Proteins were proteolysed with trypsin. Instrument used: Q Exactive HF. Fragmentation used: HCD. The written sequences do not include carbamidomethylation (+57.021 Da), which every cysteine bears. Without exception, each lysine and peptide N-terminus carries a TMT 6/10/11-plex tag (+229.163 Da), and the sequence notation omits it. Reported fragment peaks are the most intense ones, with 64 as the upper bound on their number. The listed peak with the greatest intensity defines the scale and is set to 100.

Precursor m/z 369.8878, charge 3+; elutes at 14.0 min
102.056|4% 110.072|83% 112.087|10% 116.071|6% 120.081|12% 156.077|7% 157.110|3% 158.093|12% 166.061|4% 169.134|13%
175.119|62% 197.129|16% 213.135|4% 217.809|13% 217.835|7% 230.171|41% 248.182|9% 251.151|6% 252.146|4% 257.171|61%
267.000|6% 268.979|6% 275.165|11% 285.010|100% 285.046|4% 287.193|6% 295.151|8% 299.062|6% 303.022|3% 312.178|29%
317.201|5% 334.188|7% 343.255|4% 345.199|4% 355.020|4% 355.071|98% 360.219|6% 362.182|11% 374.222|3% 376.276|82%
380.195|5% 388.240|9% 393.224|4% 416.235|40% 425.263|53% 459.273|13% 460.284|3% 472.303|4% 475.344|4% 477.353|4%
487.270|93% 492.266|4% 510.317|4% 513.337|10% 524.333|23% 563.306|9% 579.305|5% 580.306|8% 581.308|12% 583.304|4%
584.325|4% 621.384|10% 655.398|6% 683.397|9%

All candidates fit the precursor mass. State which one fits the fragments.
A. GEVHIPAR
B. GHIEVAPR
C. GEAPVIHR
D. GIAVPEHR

Best fit: C
The counts of b and y ions that match are 3 for A, 2 for B, 11 for C and 3 for D.

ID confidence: 99%
Labelled peaks: 487.270 [b3] | 110.072 [imm H] | 175.119 [y1] | 425.263 [y3] | 230.171 [whole tag] | 416.235 [b2] | 312.178 [y2] | 524.333 [y4] | 197.129 [int(PV)] | 459.273 [a3] | 169.134 [int(PV-CO)] | 158.093 [y1-NH3] | 621.384 [y5] | 112.087 [imm R-NH3] | 683.397 [b5] | 388.240 [a2] | 295.151 [y2-NH3] | 287.193 [b1] | 251.151 [int(IH)] | 655.398 [a5] | 102.056 [imm E] | 584.325 [b4] | 213.135 [y3 2+] | 157.110 [y1-H2O]